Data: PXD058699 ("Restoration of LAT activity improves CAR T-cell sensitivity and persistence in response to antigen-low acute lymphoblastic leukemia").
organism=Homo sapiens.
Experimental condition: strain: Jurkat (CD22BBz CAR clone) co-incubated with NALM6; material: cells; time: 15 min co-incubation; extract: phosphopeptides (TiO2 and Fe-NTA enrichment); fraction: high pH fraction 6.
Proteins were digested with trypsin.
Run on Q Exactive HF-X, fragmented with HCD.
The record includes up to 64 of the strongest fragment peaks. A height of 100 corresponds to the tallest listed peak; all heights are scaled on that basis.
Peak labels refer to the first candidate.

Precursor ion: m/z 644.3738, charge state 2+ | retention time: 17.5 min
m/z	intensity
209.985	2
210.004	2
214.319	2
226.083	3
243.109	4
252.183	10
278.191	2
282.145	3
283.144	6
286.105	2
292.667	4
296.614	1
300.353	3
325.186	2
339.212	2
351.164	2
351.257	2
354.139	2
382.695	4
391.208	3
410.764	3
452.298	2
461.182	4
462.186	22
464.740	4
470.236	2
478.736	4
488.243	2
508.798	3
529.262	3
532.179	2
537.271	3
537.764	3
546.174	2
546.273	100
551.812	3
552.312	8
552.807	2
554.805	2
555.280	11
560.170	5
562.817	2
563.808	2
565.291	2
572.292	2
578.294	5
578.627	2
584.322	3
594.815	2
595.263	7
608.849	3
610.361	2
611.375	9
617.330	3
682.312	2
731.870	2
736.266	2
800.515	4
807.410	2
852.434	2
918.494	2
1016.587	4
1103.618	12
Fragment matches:
252.183,y2
351.257,y3
611.375,y5
800.515,y7
1016.587,y9
508.798,y9++
1103.618,y10
552.312,y10++
608.849,y11++
488.243,b5
Possible identities:
1. ALSSEGK[+4.0251]PYVTK[+4.0251]	secure
PTMs: a SILAC label on K7 and a SILAC label on K12 | Molecular formula: C57H86[2H]8N14O19 | Calculated monoisotopic mass: 1286.7322 Da | Backbone bonds with an ion: 7 of 11 | Observed mass: 1286.733 Da | Residues whose order the peaks leave open: S4-E5, G6-K7, P8-Y9, T11-K12